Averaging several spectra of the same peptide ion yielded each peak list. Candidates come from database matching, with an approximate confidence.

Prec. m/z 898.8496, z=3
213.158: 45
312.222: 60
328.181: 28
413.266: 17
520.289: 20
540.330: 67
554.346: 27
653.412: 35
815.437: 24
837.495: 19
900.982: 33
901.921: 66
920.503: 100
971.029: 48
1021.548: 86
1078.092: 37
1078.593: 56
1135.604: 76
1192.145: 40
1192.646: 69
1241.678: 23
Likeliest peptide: VLVLDITTPILVGSQVEFHIHHVK (fairly high)
Modified residues: none | Molecular formula: C126H204N32O33 | Backbone bonds with an ion: 9 of 23 | Order taken from the database: V1-L2, P9-I10, L11-I20, H21-K24
Identified fragments:
* 213.158 = b2
* 312.222 = b3
* 328.181 = internal VLD
* 520.289 = y4
* 540.330 = b5
* 653.412 = b6
* 815.437 = y14^2+
* 837.495 = b8-18
* 920.503 = y16^2+
* 971.029 = y17^2+
* 1021.548 = y18^2+
* 1078.092 = y19^2+
* 1078.593 = y19^2+ iso1
* 1135.604 = y20^2+
* 1192.145 = y21^2+
* 1192.646 = y21^2+ iso1
* 1241.678 = y22^2+

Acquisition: Species of origin: Zea mays. The spectra were recorded with CID fragmentation.